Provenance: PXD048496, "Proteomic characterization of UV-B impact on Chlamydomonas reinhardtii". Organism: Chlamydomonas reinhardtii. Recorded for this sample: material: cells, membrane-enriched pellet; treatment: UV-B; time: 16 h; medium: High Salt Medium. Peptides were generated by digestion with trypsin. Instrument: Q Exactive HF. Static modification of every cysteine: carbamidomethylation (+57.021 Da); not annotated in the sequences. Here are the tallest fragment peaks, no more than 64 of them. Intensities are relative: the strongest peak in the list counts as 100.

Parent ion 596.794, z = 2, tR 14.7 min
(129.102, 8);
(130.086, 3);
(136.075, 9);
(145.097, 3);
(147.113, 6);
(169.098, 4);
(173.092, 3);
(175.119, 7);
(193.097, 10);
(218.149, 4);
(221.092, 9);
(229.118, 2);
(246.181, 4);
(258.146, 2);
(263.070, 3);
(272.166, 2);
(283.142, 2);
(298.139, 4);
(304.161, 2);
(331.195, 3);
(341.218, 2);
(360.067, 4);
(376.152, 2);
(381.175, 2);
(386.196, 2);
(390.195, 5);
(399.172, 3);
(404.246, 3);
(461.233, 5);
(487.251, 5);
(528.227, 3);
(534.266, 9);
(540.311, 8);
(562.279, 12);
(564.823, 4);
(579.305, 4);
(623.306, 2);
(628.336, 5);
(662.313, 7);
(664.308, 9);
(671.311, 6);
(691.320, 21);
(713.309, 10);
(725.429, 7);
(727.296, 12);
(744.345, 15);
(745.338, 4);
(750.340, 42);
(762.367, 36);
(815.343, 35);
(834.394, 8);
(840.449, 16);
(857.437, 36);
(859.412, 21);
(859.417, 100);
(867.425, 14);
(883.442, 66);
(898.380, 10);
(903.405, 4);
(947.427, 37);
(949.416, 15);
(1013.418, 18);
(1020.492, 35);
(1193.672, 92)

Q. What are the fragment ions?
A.
y1 147.113
y3 390.195
y4 461.233
y5 562.279
y6 691.320
y7 762.367
y8 859.417
b2 221.092
y1-H2O 129.102
y1-NH3 130.086
y7-H2O 744.345
y7-NH3 745.338
a2 193.097
int PAE 298.139
Imm-Y 136.075

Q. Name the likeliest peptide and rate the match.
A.
* GYLPAETAQDK: very high, 99%